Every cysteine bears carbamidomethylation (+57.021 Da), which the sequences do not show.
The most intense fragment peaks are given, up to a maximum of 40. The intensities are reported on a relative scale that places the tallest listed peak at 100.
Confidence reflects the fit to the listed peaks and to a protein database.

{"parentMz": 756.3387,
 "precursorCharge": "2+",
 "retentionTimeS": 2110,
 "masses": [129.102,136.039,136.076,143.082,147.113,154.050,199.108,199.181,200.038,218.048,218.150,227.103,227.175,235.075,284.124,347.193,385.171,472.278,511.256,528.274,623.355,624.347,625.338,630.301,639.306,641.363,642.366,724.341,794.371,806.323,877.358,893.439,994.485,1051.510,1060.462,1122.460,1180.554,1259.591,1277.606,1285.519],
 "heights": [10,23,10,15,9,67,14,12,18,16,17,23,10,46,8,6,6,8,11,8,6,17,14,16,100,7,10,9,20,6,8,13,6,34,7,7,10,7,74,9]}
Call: SM(ox)PEGTVCSSIEAK (high)
Modified residues: oxidation on M2
Molecular formula: C60H102N16O25S2
Theoretical neutral mass: 1510.6643 Da
Share of listed intensity explained: 60%
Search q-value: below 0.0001
Organism: Ectocarpus siliculosus
Observed mass: 1510.663 Da
Residues whose order the peaks leave open: S1-M2, C8-I11
Peak annotations: y12 2+ at 639.306, y12 at 1277.606, b2 at 235.075, y10 at 1051.510, int. PE at 227.103, y7 at 794.371, y2 at 218.150, y12-H2O 2+ at 630.301, int. PE-CO at 199.108, y8 at 893.439, y11 at 1180.554, y1-H2O at 129.102, y1 at 147.113, prec-CH4SO 2+ at 724.341, int. PEG at 284.124, y12-H2O at 1259.591, int. PEGT at 385.171, y9 at 994.485, y3 at 347.193

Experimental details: Biological source: Ectocarpus siliculosus. Proteolysis was carried out with trypsin. Measured on Q Exactive HF-X (HCD).